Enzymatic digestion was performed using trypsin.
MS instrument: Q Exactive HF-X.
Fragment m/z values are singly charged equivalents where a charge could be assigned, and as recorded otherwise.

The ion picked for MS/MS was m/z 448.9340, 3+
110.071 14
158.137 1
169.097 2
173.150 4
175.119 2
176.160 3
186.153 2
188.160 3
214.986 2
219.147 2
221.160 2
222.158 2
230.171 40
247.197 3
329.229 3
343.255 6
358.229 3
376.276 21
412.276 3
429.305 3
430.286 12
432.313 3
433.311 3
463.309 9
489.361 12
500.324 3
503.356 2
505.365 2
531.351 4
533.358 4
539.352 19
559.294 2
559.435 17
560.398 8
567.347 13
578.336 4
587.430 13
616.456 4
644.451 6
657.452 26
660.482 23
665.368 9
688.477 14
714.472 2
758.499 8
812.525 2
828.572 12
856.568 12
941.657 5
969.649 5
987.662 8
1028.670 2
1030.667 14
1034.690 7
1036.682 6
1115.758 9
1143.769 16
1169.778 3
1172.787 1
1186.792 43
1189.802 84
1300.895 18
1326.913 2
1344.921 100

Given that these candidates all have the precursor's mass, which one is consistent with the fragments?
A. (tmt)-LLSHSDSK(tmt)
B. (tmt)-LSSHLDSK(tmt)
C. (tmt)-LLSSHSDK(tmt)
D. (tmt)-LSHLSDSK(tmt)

It is D, (tmt)-LSHLSDSK(tmt).

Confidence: high
Peak assignments:
imm. H	110.071
cleaved tag	230.171
b1	343.255
y1	376.276
b2-18	412.276
b2	430.286
y2	463.309
a3	539.352
b3	567.347
y3	578.336
y4	665.368